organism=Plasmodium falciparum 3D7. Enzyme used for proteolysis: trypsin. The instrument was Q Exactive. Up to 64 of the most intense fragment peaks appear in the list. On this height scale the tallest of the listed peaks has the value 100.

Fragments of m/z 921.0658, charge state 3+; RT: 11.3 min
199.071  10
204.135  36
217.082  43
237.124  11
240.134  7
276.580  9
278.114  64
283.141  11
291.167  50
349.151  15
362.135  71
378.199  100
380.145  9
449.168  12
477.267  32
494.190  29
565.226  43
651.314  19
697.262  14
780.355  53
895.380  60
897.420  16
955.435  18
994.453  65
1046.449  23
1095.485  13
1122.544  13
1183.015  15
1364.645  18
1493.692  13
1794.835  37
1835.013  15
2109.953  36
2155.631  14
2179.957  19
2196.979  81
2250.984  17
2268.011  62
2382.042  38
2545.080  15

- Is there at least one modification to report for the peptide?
  Yes. On the peptide: propionamide on C21.

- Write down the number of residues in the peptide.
  A total of 26 residues.

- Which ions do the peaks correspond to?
  204.135: y2 | 291.167: y3 | 378.199: y4 | 477.267: y5 | 651.314: y6 | 780.355: y7 | 895.380: y8 | 994.453: y9 | 1122.544: y10 | 1364.645: y13 | 1493.692: y14 | 897.420: y17 2+ | 2109.953: y20 | 2196.979: y21 | 2268.011: y22 | 2382.042: y23 | 217.082: b2 | 380.145: b3 | 494.190: b4 | 565.226: b5 | 2179.957: y21-NH3 | 2250.984: y22-NH3 | 1183.015: y23-NH3 2+ | 199.071: b2-H2O | 362.135: b3-H2O | 278.114: internal-YN | 349.151: internal-YNA

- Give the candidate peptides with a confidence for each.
  DTYNASSNDGKDEAGNKVDEC[+71.0371]VSSGK
P(correct): 0.90